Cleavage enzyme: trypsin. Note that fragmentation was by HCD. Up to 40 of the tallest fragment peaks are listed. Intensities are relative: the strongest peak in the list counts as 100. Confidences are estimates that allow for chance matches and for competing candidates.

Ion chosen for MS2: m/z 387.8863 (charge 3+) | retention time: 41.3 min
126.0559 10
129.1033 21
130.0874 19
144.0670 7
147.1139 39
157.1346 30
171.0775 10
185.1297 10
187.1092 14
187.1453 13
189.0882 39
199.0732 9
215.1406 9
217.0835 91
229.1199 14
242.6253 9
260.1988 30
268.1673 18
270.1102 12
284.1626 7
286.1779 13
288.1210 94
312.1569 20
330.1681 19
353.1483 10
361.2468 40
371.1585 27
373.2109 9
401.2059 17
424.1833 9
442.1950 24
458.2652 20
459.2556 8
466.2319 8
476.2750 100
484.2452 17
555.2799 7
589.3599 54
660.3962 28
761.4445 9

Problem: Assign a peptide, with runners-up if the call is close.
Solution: SEAITALDTLK (prob. 99%)

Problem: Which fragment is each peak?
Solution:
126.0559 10 unassigned
129.1033 21 y1-H2O
130.0874 19 y1-NH3
144.0670 7 unassigned
147.1139 39 y1
157.1346 30 internal AI-CO
171.0775 10 unassigned
185.1297 10 internal AI
187.1092 14 unassigned
187.1453 13 internal IT-CO
189.0882 39 a2
199.0732 9 b2-H2O
215.1406 9 internal IT
217.0835 91 b2
229.1199 14 internal LD
242.6253 9 unassigned
260.1988 30 y2
268.1673 18 unassigned
270.1102 12 b3-H2O
284.1626 7 unassigned
286.1779 13 y5-H2O^2
288.1210 94 b3
312.1569 20 internal LDT-H2O
330.1681 19 internal LDT
353.1483 10 unassigned
361.2468 40 y3
371.1585 27 unassigned
373.2109 9 a4
401.2059 17 b4
424.1833 9 unassigned
442.1950 24 unassigned
458.2652 20 y4-H2O
459.2556 8 unassigned
466.2319 8 unassigned
476.2750 100 y4
484.2452 17 b5-H2O
555.2799 7 b6-H2O
589.3599 54 y5
660.3962 28 y6
761.4445 9 y7

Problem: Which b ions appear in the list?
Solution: b2, b3 and b4.